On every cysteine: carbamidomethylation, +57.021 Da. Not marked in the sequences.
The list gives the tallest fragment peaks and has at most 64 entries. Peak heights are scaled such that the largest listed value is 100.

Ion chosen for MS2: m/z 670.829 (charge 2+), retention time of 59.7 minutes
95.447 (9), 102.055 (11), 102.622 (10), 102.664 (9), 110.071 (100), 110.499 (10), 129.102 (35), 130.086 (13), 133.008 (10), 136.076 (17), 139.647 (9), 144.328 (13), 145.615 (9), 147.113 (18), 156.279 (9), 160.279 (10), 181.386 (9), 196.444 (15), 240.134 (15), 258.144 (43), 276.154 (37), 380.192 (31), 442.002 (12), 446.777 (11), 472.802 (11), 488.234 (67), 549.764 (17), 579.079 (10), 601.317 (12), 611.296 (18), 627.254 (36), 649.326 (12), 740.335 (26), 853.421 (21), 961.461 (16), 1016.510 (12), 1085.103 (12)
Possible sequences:
1. [Acetyl]-SIHSCILPDEK (prob. 99%)
Mods: acetylation on the N-terminus | Calculated mass: 1339.6442 Da | Cleavages seen: 7 of 10 | Observed mass: 1339.643 Da | Residues the ladder does not order: S1-I2, S4-C5, P8-D9
Fragment matches:
110.071  Imm-H
488.234  y4+
258.144  y2-H2O+
276.154  y2+
627.254  b5+
129.102  y1-H2O+
380.192  b3+
740.335  b6+
853.421  b7+
147.113  y1+
549.764  y9++
961.461  y8+
130.086  y1-NH3+
601.317  y5+
102.055  a1+

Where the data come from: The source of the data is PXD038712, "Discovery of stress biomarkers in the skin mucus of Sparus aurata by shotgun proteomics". Sampled organism(s): Sparus aurata. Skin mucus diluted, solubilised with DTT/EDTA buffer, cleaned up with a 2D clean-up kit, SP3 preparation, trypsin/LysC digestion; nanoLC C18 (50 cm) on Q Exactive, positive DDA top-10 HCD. Conditions of this sample: material: skin mucus; treatment: hypoxia. The protease here was trypsin. Instrument | Q Exactive.